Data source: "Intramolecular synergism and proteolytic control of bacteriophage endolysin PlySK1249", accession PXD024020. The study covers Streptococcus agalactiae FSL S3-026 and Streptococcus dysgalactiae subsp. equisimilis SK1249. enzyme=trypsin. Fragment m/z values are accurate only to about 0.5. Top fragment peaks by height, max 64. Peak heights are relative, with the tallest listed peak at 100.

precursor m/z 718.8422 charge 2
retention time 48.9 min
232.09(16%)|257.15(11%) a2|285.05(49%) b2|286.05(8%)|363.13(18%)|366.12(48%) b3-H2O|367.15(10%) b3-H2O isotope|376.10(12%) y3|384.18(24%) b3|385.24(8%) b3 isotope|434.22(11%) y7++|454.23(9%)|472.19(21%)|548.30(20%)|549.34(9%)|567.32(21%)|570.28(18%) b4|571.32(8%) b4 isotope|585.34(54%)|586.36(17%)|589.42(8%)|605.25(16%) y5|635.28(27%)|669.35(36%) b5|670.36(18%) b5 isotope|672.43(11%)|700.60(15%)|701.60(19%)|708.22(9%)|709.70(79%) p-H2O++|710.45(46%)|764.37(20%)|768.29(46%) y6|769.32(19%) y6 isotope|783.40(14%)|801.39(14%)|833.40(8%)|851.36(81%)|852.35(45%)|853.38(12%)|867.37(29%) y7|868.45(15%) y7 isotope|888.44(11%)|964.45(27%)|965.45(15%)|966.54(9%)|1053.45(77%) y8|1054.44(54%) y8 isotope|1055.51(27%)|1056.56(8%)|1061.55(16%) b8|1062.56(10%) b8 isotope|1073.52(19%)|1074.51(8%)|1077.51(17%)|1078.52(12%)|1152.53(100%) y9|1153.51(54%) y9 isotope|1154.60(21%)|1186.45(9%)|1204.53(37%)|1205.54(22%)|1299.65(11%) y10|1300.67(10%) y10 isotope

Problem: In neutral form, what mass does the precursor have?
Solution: (m/z − 1.00728) × 2 = 1435.670 Da.

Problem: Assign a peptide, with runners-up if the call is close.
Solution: HFVWVYNDSNR
Estimated confidence: near certain
Other possibilities: -

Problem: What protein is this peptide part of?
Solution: Efflux RND transporter periplasmic adaptor subunit (C4618_03815, A0A7Z6RCV8, Streptococcus agalactiae), residues 344 to 354 (other genes whose proteins hold it: 3).